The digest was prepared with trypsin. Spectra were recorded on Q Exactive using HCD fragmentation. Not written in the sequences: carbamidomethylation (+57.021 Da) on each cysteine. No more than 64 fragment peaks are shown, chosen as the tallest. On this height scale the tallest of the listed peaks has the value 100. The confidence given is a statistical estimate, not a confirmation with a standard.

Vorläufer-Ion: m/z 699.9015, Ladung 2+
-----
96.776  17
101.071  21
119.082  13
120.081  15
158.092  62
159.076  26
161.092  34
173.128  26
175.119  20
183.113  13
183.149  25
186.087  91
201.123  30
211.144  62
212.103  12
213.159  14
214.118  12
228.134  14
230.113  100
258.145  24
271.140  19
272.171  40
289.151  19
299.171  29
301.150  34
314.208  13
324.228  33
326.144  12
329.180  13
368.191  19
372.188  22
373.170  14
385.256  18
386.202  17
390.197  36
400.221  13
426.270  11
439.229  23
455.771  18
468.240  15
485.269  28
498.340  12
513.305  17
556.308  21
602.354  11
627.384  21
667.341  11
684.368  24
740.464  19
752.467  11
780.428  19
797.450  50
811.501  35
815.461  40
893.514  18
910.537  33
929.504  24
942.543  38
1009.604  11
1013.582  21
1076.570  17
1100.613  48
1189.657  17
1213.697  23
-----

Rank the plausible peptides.
SAVNLAQILVTQAA, near certain

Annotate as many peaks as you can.
101.071 = imm. Q, 159.076 = b2, 161.092 = y2, 258.145 = b3, 271.140 = y3-H2O, 289.151 = y3, 299.171 = NLA internal, 301.150 = TQA internal, 314.208 = LVT internal, 329.180 = VTQ internal, 372.188 = b4, 373.170 = y4-NH3, 390.197 = y4, 400.221 = VTQA internal, 426.270 = LAQI internal, 468.240 = b5-NH3, 485.269 = b5, 556.308 = b6, 602.354 = y6, 667.341 = b7-NH3, 684.368 = b7, 780.428 = b8-NH3, 797.450 = b8, 893.514 = b9-NH3, 910.537 = b9, 1009.604 = b10

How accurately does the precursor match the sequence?
We calculate m/z 699.9012, so the error is +0.4 ppm.

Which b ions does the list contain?
b2, b3, b4, b5, b6, b7, b8, b9 and b10.